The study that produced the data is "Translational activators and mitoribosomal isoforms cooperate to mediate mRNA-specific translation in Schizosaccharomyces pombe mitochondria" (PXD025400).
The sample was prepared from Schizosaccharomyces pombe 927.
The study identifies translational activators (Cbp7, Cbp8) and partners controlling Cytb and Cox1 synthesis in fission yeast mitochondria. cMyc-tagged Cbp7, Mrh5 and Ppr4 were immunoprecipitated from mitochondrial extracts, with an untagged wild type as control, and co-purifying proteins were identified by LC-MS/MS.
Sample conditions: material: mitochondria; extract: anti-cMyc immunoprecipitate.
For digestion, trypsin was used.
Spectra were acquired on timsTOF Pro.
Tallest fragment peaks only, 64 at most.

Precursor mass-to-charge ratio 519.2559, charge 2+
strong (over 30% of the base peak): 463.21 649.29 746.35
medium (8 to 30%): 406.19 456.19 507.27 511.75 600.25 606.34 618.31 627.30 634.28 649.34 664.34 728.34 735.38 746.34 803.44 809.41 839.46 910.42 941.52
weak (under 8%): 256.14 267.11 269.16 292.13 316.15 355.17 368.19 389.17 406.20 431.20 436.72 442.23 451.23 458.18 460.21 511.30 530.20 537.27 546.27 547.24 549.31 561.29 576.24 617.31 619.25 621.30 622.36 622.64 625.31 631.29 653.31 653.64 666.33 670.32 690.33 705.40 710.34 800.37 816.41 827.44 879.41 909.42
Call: KYPWGDGSK
Est. probability: 0.99
Mass error: -0.5 ppm
Matched intensity: 37%
Cleavages seen: 5 of 8
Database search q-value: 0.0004
Species: Schizosaccharomyces pombe
Measured neutral mass: 1036.497 Da
Matched peaks: y_7 (746.35); y_6 (649.29); y_5 (463.21); y_7-18 (728.34); y_4 (406.19); internal PWGD (456.19); y_4-17 (389.17); y_8 (909.42); y_6-18 (631.29); y_6-18^2 (316.15)